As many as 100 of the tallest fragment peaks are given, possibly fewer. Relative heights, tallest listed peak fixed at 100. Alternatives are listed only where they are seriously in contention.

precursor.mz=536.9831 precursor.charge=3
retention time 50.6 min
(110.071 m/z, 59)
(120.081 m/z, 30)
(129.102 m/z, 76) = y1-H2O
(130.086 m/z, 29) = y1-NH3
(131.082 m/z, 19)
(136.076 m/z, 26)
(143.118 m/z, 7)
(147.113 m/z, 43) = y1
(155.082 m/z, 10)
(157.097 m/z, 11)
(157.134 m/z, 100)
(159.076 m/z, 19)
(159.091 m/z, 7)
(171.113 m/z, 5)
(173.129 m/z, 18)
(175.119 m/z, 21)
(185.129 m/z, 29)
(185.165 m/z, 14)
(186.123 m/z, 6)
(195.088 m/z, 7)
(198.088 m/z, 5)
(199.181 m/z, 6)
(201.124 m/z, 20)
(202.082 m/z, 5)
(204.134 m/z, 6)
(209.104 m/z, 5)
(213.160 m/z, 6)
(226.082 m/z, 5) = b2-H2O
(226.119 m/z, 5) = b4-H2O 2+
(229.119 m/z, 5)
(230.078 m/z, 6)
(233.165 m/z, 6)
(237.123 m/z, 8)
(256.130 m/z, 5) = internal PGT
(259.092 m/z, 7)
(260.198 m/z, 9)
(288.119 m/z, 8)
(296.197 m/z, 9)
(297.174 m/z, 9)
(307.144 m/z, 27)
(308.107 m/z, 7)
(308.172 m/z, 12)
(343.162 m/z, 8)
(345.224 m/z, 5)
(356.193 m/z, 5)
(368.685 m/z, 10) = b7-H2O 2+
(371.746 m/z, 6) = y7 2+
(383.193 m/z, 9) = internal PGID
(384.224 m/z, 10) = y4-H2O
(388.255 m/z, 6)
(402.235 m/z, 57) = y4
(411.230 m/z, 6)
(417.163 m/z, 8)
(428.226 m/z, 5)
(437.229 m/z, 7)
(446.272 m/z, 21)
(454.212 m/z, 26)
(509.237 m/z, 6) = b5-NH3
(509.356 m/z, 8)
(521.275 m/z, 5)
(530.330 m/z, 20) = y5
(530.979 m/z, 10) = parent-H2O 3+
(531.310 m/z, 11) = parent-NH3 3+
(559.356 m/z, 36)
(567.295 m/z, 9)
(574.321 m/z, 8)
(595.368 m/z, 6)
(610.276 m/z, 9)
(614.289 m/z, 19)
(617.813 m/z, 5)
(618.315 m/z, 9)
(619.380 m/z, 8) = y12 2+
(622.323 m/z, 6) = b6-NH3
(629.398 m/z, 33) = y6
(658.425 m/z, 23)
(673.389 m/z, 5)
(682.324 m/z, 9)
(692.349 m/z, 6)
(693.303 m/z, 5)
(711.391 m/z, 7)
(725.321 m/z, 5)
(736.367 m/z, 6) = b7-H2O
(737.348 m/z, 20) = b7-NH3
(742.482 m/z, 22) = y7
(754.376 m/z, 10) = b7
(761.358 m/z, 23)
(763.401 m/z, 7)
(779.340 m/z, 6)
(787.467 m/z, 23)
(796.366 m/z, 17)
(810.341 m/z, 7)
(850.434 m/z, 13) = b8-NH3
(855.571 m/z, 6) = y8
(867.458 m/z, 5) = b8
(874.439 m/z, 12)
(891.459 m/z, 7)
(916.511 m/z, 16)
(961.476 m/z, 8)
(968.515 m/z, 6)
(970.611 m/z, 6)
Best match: QDKPGIDIIVKPGTK (confidence 99%)
PTMs: none | Molecular formula: C72H125N19O22 | Error: +1.7 ppm | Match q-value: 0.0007 | Source protein: ABC transporter permease (GQ588_05130, A0A857DHV1) | Organism: Dehalobacter restrictus | Neutral mass: 1607.927 Da | Residues whose order the peaks leave open: Q1-K3, P4-D7, P12-T14
Likely co-fragmented peptide: SAEEVITAVR, 2+, precursor 537.79. Ions: b2 159.076, y1 175.119, b3 288.119, y3 345.224, b4 417.163, y4 446.272, y5 559.356, y6 658.425, y7 787.467, y8 916.511

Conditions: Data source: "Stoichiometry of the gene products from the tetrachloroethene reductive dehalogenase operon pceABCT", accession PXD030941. The sample was obtained from Dehalobacter restrictus. Proteolysis: trypsin. Measured on Orbitrap Exploris 480 (HCD).